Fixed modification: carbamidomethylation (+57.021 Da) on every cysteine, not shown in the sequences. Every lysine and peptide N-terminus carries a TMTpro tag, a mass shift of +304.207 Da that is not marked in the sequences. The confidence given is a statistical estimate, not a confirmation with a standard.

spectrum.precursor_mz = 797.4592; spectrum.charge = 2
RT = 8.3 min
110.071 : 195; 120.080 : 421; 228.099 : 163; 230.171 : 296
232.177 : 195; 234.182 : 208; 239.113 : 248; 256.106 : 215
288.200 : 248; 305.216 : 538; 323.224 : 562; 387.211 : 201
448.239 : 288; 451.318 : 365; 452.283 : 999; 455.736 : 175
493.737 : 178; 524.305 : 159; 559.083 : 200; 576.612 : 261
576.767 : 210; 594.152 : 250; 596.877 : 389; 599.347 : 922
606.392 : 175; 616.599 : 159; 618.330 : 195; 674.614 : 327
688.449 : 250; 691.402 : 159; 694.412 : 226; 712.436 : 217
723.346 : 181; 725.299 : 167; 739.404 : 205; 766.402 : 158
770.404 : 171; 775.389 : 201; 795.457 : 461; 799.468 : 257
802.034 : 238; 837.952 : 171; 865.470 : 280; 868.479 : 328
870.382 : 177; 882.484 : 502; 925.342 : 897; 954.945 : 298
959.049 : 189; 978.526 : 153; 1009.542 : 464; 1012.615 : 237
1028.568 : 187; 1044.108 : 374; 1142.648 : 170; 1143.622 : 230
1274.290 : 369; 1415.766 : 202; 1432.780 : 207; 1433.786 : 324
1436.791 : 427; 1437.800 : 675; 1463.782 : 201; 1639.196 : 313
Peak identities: y1 +K at 451.318, y4 +QES at 795.457, y5 +S at 882.484, y7 +FL at 1142.648, b1 +F at 452.283, b2 +F at 599.347, b3 +L at 712.436, b4 +S at 799.468, b7 +QES at 1143.622, y5-17 at 865.470, y6-17 at 978.526, b3-18 at 694.412, imm. F at 120.080, whole tag at 305.216
Peptide: FFLSQESK
How sure: near certain
Theoretical neutral mass: 1592.9059 Da | Mass error: -1.3 ppm | Backbone bonds with an ion: 5 of 7 | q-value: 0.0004 | Protein: Dedicator of cytokinesis protein 4 (DOCK4, Q8N1I0) | Neutral mass: 1592.904 Da | Order not shown by the fragments: Q5-S7

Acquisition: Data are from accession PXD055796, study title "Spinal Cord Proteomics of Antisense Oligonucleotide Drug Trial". The biological source of the sample is Homo sapiens. Experimental condition: run type: fraction series; material: spinal cord tissue; extract: high-pH reversed-phase peptide fraction; fraction: 23. The protease used was trypsin. MS instrument: Orbitrap Astral | fragmentation: HCD.